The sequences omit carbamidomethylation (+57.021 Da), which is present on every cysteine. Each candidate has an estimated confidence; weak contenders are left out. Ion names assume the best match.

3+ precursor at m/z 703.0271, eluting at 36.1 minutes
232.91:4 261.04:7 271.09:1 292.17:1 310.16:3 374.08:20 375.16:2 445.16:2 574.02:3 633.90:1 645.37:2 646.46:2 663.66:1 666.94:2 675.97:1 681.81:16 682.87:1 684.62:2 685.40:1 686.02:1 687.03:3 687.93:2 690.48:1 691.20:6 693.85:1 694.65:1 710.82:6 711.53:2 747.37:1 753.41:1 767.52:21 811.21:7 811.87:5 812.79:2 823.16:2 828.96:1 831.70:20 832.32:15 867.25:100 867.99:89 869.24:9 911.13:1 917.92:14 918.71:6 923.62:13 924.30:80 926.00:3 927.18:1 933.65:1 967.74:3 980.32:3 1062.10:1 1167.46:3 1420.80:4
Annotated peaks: y10 (1167.46), y13 (1420.80), y13²⁺ (710.82), y14²⁺ (767.52), y15²⁺ (831.70), y16²⁺ (867.25), y17²⁺ (924.30), y18²⁺ (980.32), b2 (261.04), b3 (374.08), b4 (445.16), b5 (574.02), b6 (687.03), a2 (232.91), b3+i (375.16)
Candidate: M[+15.9949]LIAELPGVGAEYPMSREK, confident, 99%
Modifications: oxidation on M1; Formula: C92H151N23O29S2; Precursor mass error: +5.0 ppm; Matched intensity: 55%; Cleavages seen: 7 of 18; Source protein: Aldehyde-alcohol dehydrogenase (C8U37_1337, A0A2T5I843); Organism: Trichococcus patagoniensis; Neutral mass: 2106.059 Da; Residues whose order the peaks leave open: P7-V9, G10-K19

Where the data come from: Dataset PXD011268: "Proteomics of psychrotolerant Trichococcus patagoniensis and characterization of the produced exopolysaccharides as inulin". Biological source: Trichococcus patagoniensis. Sample details: strain: DSM 18806T; material: cells; treatment: growth at 30 °C; extract: French press lysate, in-gel tryptic digest; fraction: gel slice a. The enzyme used for digestion was trypsin. Mass spectrometer LTQ Orbitrap, fragmentation CID. Fragment m/z values are accurate only to about 0.5.